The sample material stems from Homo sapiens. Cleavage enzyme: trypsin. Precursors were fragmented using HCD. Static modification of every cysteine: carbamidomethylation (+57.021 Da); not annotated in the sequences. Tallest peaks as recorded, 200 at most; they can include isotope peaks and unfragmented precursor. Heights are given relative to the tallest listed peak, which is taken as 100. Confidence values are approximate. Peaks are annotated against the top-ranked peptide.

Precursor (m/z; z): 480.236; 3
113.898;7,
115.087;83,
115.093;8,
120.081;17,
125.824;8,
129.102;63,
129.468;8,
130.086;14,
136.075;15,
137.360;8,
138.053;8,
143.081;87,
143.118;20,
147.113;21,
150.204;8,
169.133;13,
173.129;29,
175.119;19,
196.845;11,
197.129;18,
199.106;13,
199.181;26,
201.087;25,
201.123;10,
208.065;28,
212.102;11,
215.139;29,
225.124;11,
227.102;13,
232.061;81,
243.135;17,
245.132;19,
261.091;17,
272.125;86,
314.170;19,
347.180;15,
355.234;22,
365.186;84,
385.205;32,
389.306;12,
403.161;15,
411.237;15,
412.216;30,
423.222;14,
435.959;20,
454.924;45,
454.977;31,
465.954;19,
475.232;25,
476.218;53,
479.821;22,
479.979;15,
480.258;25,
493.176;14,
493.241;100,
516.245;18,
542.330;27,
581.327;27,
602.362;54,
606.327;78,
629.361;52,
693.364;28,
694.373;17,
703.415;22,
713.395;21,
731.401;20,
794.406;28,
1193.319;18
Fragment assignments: 147.113 y1, 365.186 y3, 493.241 y4, 606.327 y5, 693.364 y6, 347.180 y6++, 794.406 y7, 143.081 b2, 272.125 b3, 385.205 b4, 516.245 b5, 129.102 y1-H2O, 130.086 y1-NH3, 475.232 y4-H2O, 476.218 y4-NH3, 542.330 y5-CH4SO, 629.361 y6-CH4SO, 115.087 a2, 173.129 internal SI-CO, 201.087 internal AE, 201.123 internal SI, 215.139 internal EI-CO, 225.124 internal EI-H2O, 243.135 internal EI, 245.132 internal IM, 261.091 internal ME, 314.170 internal AEI, 694.373 y6 iso1
Possible peptides:
1) AAEIMETSIQAM(+15.99)K: 99%
Mods: oxidation on M12
Theoretical neutral mass: 1437.6844 Da
Matched intensity: 57%
Cleavages seen: 10 of 12
Neutral mass: 1437.686 Da
Residues whose order the peaks leave open: A11-M12